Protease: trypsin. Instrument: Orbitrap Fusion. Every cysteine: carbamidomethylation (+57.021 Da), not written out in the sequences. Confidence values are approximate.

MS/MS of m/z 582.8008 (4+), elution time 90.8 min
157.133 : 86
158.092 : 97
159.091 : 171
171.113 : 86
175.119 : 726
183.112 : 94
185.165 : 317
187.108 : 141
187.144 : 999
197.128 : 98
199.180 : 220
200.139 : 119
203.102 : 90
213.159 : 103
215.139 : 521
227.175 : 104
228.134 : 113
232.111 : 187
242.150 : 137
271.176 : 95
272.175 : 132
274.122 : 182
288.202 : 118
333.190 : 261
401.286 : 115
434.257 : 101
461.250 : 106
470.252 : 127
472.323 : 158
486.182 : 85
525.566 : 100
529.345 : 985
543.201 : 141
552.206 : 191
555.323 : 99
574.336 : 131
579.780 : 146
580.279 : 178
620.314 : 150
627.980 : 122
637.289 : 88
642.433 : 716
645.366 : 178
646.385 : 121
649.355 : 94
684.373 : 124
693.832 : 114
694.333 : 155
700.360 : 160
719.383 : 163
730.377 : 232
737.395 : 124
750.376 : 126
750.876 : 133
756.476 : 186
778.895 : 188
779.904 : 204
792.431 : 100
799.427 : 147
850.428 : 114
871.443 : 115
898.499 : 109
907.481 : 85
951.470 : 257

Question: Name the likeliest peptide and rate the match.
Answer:
* TLLCVGQGSDSPSKVVVMHWK: confident, 99%

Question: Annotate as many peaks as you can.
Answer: 187.144 is a2+, 215.139 is b2+, 333.190 is y2+, 778.895 is y14++, 159.091 is imm W, 700.360 is y5+, 799.427 is y6+, 750.876 is y13++ M+1, 470.252 is y3+, 750.376 is y13++, 871.443 is y16++, 898.499 is y7+, 197.128 is b2-H2O+, 649.355 is y11++

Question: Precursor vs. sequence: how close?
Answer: Theoretical m/z 582.8014; mass error -1.1 ppm.

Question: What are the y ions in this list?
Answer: y2, y3, y5, y6, y7, y11, y13, y14 and y16.

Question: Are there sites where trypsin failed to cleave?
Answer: 1 in total, after K14.